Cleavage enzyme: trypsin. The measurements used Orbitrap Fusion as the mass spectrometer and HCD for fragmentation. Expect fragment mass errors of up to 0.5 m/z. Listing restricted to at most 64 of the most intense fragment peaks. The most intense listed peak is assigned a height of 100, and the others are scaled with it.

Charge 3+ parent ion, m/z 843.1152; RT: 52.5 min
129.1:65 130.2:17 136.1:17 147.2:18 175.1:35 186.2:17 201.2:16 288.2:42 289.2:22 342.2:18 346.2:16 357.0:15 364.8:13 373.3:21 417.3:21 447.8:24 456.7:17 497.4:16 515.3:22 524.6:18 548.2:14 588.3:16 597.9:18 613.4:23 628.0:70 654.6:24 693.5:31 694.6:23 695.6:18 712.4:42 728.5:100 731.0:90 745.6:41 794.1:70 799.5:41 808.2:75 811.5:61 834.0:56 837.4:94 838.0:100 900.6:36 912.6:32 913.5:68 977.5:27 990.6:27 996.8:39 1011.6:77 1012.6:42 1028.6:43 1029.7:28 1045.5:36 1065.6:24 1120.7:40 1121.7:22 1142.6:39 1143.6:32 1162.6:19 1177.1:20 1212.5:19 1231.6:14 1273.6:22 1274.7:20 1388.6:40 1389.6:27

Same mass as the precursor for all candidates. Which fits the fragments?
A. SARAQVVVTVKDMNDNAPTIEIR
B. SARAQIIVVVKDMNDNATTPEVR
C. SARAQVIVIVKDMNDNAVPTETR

(A)

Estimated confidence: 99%
Fragment ions: 175.1 (y1); 288.2 (y2); 357.0 (b7^2+); 364.8 (y6^2+); 417.3 (y3); 456.7 (b9^2+ or b13-18^3+); 497.4 (b5-17 or b10-18^2+); 515.3 (y9^2+); 613.4 (b6); 628.0 (b12^2+); 693.5 (b13^2+); 712.4 (b7); 728.5 (y6); 799.5 (y7); 808.2 (b15^2+); 811.5 (b8); 837.4 (parent-18^3+); 900.6 (b17^2+); 912.6 (b9); 913.5 (y8); 990.6 (b19-18^2+); 1011.6 (b10); 1012.6 (b10 M+1); 1028.6 (y9); 1029.7 (y9 M+1); 1120.7 (b21^2+); 1142.6 (y10); 1143.6 (y10 M+1); 1177.1 (b22^2+); 1273.6 (y11); 1274.7 (y11 M+1); 1388.6 (y12); 1389.6 (y12 M+1)